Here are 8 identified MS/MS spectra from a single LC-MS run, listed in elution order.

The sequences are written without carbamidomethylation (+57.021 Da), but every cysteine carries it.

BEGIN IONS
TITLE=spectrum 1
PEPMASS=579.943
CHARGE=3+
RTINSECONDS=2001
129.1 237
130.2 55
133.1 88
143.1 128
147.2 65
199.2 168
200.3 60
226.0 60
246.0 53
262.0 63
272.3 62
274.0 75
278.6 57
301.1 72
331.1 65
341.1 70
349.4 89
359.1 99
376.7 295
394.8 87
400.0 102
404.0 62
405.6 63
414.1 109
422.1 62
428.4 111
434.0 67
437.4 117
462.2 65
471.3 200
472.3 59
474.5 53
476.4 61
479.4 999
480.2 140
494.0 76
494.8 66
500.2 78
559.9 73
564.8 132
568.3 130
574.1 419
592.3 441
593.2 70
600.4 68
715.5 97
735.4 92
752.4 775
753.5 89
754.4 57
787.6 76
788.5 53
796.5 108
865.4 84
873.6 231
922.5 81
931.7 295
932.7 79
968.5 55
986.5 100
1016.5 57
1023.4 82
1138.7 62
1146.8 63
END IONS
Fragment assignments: y1 at 147.2, y3 at 422.1, y4 at 479.4, y5 at 592.3, y6 at 752.4, y6^2+ at 376.7, y7 at 865.4, y8 at 922.5, y9 at 1023.4, y10 at 1138.7, b3 at 359.1, b5 at 600.4, b6 at 715.5, b8 at 873.6, b8^2+ at 437.4, b9 at 986.5, b9^2+ at 494.0, b10 at 1146.8, y1-18 at 129.1, y6-17 at 735.4, b7-18^2+ at 400.0, b8-18^2+ at 428.4, b9-18 at 968.5, b10-18^2+ at 564.8, b14^2+ or y14-18^2+ at 796.5, y4 isotope at 480.2, y5 isotope at 593.2, y6 isotope at 753.5
Candidates, best first:
1) KDDKIDTGICIGCDK (prob. 99%)

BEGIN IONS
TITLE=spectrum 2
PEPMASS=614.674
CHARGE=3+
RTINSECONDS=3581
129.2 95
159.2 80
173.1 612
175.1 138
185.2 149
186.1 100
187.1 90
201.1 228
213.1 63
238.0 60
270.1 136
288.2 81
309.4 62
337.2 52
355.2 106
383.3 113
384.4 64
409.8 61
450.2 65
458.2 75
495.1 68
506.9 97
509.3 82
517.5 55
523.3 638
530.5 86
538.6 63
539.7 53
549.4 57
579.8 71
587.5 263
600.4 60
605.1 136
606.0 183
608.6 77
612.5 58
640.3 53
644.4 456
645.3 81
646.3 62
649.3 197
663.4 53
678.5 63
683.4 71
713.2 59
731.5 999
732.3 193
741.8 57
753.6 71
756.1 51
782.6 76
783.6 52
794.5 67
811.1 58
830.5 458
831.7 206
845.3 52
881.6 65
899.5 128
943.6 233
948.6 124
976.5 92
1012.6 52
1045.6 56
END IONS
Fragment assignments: y1 at 175.1, y4 at 530.5, y5 at 587.5, y6 at 644.4, y7 at 731.5, y8 at 830.5, y9 at 943.6, y13^2+ at 649.3, b2 at 201.1, b3 at 288.2, b5 at 458.2, b10 at 899.5, b10^2+ at 450.2, b11 at 1012.6, b11^2+ at 506.9, b3-18 at 270.1, b4-18 at 383.3, a2 at 173.1, y6 isotope at 645.3, y7 isotope at 732.3, y8 isotope at 831.7
Candidates, best first:
1) TVSIGSPGTVLVSGGQQVR (prob. 99%)

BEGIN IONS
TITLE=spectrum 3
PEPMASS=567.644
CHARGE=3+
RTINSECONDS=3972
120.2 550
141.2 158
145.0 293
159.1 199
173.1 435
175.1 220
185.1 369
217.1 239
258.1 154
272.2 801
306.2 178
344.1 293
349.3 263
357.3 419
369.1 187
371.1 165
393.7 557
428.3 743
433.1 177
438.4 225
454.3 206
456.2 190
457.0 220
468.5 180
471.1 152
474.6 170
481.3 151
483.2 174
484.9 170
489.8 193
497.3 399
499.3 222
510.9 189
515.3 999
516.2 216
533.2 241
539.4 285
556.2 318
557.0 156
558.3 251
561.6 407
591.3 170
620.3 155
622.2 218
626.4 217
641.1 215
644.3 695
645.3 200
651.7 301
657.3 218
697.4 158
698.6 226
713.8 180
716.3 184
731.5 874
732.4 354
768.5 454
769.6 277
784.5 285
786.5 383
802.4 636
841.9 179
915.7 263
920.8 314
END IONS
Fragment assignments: y1 at 175.1, y2 at 272.2, y4 at 428.3, y6 at 644.3, y7 at 731.5, y8 at 802.4, b2 at 173.1, b8 at 786.5, b8^2+ at 393.7, y6-18 at 626.4, b7-18 at 697.4, b5-18 or y5-18 at 497.3, y5 or b5 at 515.3, precursor-18^3+ at 561.6, y6 isotope at 645.3, y7 isotope at 732.4
Candidates, best first:
1) TALTQSIALASESGVPR (prob. 99%)

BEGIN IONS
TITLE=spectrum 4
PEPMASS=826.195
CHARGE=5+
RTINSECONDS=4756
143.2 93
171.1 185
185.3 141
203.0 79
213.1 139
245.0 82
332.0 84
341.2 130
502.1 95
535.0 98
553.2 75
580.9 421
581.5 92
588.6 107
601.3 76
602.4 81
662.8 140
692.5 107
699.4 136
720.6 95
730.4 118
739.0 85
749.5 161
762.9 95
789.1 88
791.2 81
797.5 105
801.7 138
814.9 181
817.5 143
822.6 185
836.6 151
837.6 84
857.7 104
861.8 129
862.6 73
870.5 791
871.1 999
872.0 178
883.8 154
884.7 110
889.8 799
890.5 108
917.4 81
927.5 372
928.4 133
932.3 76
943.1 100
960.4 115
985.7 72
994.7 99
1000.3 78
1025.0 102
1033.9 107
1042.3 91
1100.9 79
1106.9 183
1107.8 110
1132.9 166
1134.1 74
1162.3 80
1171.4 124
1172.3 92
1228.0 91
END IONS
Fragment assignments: y3 at 341.2, y6 at 692.5, y7 at 749.5, y16^2+ at 870.5, y19^2+ at 1042.3, y20^2+ at 1106.9, y21^2+ at 1171.4, y22^2+ at 1228.0, y24^3+ at 889.8, y27^3+ at 1000.3, b2 at 171.1, b5 at 502.1, b6 at 601.3, b7 at 730.4, a2 at 143.2
Candidates, best first:
1) VAESDVEEGLTSDEPDLEEDLDPRPPVVTIMGHVDHGK (prob. 99%)

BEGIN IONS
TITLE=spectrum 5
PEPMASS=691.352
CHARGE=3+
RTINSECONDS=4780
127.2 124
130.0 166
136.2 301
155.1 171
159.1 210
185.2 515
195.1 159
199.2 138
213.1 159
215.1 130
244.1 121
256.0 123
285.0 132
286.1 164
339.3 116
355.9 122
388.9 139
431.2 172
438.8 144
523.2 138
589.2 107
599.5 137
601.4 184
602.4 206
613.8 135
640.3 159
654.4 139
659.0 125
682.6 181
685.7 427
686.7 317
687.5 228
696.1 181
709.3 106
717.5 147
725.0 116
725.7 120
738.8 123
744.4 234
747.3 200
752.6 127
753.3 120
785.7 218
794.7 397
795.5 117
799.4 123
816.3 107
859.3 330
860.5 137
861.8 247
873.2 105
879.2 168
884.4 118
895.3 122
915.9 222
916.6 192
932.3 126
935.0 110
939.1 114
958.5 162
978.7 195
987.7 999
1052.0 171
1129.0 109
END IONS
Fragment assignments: y4 at 602.4, y5 at 717.5, y6 at 816.3, y8 at 958.5, y14^2+ at 794.7, y15^2+ at 859.3, y16^2+ at 915.9, y2-17 at 286.1, precursor-18^3+ at 685.7, imm W at 159.1
Candidates, best first:
1) GALNETNGDLEAAVDWLRK (prob. 90%)

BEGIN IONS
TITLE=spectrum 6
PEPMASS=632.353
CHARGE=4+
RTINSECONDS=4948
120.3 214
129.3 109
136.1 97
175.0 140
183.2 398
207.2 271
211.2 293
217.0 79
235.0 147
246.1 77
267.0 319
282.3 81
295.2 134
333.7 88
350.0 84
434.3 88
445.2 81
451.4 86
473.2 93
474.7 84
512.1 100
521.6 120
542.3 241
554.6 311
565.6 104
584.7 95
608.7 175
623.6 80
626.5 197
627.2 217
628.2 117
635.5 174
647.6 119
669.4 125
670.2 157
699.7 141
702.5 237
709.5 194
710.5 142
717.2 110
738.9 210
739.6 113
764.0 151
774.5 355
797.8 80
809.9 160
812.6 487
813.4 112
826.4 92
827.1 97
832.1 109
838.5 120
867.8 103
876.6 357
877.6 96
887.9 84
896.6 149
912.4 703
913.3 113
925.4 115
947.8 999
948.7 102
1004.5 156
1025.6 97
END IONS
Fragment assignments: y1 at 175.0, y11^2+ at 699.7, y12^2+ at 764.0, y13^2+ at 812.6, y13^3+ at 542.3, y15^2+ at 876.6, y16^2+ at 912.4, y17^2+ at 947.8, y18^2+ at 1004.5, b2 at 295.2, a2 at 267.0, b11^2+ or y14^3+ at 565.6
Candidates, best first:
1) FFQPLAAGAPEPFRELPIKLER (prob. 99%)

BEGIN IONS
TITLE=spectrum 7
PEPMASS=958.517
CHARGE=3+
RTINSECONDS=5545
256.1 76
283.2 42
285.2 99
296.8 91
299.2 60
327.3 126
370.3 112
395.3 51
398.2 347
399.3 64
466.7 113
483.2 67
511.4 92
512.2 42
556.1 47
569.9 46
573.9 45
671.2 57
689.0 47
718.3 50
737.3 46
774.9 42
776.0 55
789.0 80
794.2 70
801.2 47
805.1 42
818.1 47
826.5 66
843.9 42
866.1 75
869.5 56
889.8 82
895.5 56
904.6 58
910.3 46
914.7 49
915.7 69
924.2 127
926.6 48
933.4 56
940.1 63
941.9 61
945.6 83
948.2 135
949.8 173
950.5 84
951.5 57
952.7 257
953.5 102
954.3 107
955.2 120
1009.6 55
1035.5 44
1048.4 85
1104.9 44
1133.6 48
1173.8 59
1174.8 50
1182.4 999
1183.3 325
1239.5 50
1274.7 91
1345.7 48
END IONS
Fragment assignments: y17^2+ at 948.2, y21^2+ at 1133.6, y22^2+ at 1182.4, b3 at 256.1, b4 at 327.3, b5 at 398.2, b6 at 511.4, b19^2+ at 949.8, a5 at 370.3, precursor-18^3+ at 952.7, b5 isotope at 399.3
Candidates, best first:
1) AIAAALPATAQTLLVDTYLTDREAASAR (prob. 90%)

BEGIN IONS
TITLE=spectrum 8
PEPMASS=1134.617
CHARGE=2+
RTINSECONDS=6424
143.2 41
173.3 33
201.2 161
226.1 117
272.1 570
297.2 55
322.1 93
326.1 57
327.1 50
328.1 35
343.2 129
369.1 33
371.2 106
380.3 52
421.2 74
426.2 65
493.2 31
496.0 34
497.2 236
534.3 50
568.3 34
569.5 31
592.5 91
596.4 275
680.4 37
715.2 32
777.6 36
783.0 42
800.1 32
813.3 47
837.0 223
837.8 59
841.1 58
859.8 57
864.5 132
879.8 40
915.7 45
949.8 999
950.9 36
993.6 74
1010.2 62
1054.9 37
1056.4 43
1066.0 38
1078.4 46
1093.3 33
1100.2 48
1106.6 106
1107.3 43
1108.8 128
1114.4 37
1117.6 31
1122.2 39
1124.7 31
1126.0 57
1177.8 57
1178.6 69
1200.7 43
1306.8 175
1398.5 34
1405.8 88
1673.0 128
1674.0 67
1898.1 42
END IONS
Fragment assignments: y2 at 322.1, y3 at 421.2, y4 at 534.3, y7 at 777.6, y8 at 864.5, y9 at 993.6, y10 at 1106.6, y12 at 1306.8, y13 at 1405.8, y16 at 1673.0, y16^2+ at 837.0, y19 at 1898.1, y19^2+ at 949.8, b2 at 201.2, b3 at 272.1, b4 at 371.2, b7 at 596.4, a4 at 343.2, a6 at 497.2, a7 at 568.3, y16 isotope at 1674.0
Candidates, best first:
1) AEAVPGAPGLVEALESGSVLVFR (prob. 99%)

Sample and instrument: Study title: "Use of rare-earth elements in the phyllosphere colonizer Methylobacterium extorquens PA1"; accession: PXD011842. This sample is of Methylorubrum extorquens PA1 origin. Cells lysed in 8 M urea by sonication, reduced with TCEP, alkylated with iodoacetamide, trypsin-digested, C18-desalted; nanoLC on a 50 cm EASY-Spray C18 column, Orbitrap Fusion DDA top-speed with HCD and ion-trap MS2. enzyme=trypsin. Fragmentation was carried out by HCD, with Orbitrap Fusion as the instrument. Fragment masses are of low resolution, good to about 0.5 m/z.